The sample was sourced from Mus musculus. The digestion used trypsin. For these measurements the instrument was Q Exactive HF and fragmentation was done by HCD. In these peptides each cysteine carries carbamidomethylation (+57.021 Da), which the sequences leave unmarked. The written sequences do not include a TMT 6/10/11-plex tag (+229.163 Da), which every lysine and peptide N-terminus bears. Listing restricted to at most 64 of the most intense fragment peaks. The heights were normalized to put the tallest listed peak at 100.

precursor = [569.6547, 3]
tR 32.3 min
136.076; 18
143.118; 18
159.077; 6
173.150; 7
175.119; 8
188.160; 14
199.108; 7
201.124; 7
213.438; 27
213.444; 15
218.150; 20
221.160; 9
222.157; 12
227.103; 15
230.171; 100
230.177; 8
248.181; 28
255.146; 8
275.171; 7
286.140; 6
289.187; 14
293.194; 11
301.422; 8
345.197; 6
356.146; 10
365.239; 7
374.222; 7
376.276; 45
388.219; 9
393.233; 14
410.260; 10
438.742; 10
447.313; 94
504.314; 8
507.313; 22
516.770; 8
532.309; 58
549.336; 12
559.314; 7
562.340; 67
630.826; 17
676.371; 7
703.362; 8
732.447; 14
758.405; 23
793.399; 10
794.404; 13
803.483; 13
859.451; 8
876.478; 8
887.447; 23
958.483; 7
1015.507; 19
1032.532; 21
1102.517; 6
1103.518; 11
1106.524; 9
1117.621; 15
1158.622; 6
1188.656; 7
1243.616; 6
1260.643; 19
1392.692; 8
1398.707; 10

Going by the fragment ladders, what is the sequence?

Precursor record: m/z 569.6547 | charge 3+ | neutral mass 1705.942 Da.

The y ions, taken from the C-terminus, build up from water plus a proton (19.018):
y1 376.276: +357.258 = K(+229.16)
y2 447.313: +71.037 = A
y3 562.340: +115.027 = D
y5 732.447: +170.107 = a gap that could be A + V, or G + L/I
y6 803.483: +71.036 = A
y? 1158.622: +355.139 = a stretch of undetermined residues
Gap between the last y ion and the whole peptide (MH+): 548.33 = a gap that could be R + Y, after taking off the terminal +229.16

With a proton (1.007) as the starting point, the b ladder from the N-terminus reads:
b1 393.233: +392.226 = Y with the terminal +229.16
b2 549.336: +156.103 = R
b? 1032.532: +483.196 = a stretch of undetermined residues
b? 1260.643: +228.111 = a gap that could be D + L/I, or E + V, or M + P
What remains between the final b ion and the whole peptide (MH+, less water)? 428.30 = a gap that could be A + K(+229.16)

Between the cleavages of b 1032.532 and y 732.447, by the precursor mass: 57.02 = G
Between the cleavages of b 1032.532 and y 562.340, by the precursor mass: 113.08 = L/I

What the steps support is YR<gap 355.139>AGLDAK; they leave the rest open. Any L could be I.

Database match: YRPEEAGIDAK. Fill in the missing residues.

The gap of 355.139 is PEE, calculated 355.138.
Calculated mass 1705.940 Da; observed 1705.942 Da.

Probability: 99%
Explained peaks: y1 at 376.276 | y2 at 447.313 | y3 at 562.340 | y5 at 732.447 | y6 at 803.483 | y9 at 1158.622 | b1 at 393.233 | b2 at 549.336 | b2++ at 275.171 | b4++ at 388.219 | b7 at 1032.532 | b7++ at 516.770 | b9 at 1260.643 | b9++ at 630.826 | b2-NH3 at 532.309 | b4-NH3 at 758.405 | b5-NH3 at 887.447 | b6-NH3 at 958.483 | b7-NH3 at 1015.507 | b9-NH3 at 1243.616 | a1 at 365.239 | PE-CO internal at 199.108 | PE internal at 227.103 | GID internal at 286.140 | PEE internal at 356.146 | imm. Y at 136.076 | tag ion at 230.171